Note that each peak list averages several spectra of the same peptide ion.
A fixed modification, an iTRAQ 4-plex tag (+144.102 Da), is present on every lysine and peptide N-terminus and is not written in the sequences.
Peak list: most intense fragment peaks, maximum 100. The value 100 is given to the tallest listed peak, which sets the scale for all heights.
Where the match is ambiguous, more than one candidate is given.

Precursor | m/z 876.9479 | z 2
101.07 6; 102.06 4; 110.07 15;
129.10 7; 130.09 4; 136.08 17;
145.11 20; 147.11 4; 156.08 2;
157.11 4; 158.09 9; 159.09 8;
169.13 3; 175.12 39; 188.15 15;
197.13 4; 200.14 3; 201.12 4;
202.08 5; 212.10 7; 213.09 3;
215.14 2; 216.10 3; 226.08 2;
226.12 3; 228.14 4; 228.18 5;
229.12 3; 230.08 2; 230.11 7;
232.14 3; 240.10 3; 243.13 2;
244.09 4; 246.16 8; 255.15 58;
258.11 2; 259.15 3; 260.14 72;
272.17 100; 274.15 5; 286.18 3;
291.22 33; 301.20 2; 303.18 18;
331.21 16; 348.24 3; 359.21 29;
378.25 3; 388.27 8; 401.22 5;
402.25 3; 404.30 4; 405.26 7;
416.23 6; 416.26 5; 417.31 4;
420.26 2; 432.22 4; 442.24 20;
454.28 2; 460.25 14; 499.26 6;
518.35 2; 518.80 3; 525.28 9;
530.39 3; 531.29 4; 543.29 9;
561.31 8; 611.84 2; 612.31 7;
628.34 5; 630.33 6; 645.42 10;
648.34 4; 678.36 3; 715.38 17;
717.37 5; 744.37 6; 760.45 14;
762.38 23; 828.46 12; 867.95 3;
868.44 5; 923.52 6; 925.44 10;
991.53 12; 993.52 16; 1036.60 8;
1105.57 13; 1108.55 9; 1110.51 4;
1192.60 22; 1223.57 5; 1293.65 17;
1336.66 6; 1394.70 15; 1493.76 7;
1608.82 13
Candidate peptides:
1. DVTTSNYLSNIEPR, confident, 99%
Modified residues: only the fixed ones | Calculated mass: 1751.8812 Da
Fragment ions:
  102.06 Imm-E
  136.08 Imm-Y
  145.11 intact tag
  157.11 y1-H2O
  158.09 y1-NH3
  175.12 y1
  200.14 internal-NI-CO
  201.12 internal-VT
  202.08 internal-SN
  215.14 internal-IE-CO
  228.14 internal-NI
  232.14 a1
  243.13 internal-IE
  255.15 y2-NH3
  260.14 b1
  272.17 y2
  331.21 a2
  359.21 b2
  401.22 y3
  442.24 b3-H2O
  460.25 b3
  543.29 b4-H2O
  561.31 b4
  628.34 y5
  630.33 b5-H2O
  648.34 b5
  715.38 y6
  744.37 b6-H2O
  762.38 b6
  828.46 y7
  867.95 p-H2O^2
  868.44 p-NH3^2
  925.44 b7
  991.53 y8
  1105.57 y9
  1192.60 y10
  1293.65 y11
  1394.70 y12
  1493.76 y13

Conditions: Biological source: Plasmodium falciparum. Tandem mass spectra were obtained by HCD.